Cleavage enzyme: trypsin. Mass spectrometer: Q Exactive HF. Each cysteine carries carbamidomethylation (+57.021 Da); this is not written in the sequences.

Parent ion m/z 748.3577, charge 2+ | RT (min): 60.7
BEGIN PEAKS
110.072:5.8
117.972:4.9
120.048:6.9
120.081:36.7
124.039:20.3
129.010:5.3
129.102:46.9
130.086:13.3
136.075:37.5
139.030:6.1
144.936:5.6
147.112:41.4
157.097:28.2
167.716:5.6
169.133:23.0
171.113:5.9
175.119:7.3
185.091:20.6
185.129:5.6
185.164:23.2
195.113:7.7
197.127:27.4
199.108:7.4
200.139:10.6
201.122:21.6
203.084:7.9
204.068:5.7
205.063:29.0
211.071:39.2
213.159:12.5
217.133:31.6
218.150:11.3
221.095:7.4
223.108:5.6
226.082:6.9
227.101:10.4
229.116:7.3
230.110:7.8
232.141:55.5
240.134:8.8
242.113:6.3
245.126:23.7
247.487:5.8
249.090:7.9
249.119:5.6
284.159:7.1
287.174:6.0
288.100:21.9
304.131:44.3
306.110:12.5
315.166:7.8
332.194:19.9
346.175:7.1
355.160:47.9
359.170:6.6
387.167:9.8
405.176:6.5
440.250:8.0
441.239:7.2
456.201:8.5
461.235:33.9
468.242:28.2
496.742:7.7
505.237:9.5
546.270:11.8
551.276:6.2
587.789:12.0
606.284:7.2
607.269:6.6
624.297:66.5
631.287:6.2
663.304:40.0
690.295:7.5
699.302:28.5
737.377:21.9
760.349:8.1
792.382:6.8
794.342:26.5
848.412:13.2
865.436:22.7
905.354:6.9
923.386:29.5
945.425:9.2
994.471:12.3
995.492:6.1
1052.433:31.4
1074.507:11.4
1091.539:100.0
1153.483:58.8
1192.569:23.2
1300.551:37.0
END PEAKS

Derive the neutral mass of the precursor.
In daltons, 1494.701, from (m/z − 1.00728) × 2.

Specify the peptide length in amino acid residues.
The peptide has 13 residues.

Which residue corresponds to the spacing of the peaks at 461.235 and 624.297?
The two peaks differ by 163.062; this matches tyrosine (Y), residue mass 163.063.

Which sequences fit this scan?
VGM(ox)TPEQIYENAK (very high, 99%)

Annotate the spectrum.
1091.539 y9; 624.297 y5; 355.160 int(PEQ); 129.102 a2; 304.131 b3; 147.112 y1; 136.075 immonium Y; 461.235 y4; 157.097 b2; 468.242 int(PEQI); 1192.569 y10; 865.436 y7; 737.377 y6; 288.100 int(GM(ox)T-H2O); 201.122 y2-NH3; 332.194 y3; 130.086 y1-NH3; 848.412 y7-NH3; 306.110 int(GM(ox)T); 994.471 y8; 587.789 y10-H2O^2; 546.270 y9^2; 1074.507 y9-NH3; 218.150 y2; 200.139 y2-H2O; 387.167 b4-H2O; 240.134 b3-CH4SO; 456.201 int(TPEQ); 760.349 int(PEQIYE); 315.166 y3-NH3; 690.295 y12-NH3^2; 606.284 y5-H2O; 607.269 y5-NH3; 405.176 b4; 631.287 b6

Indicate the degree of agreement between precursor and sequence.
Compared with the calculated m/z (748.3585), the error amounts to -1.1 ppm.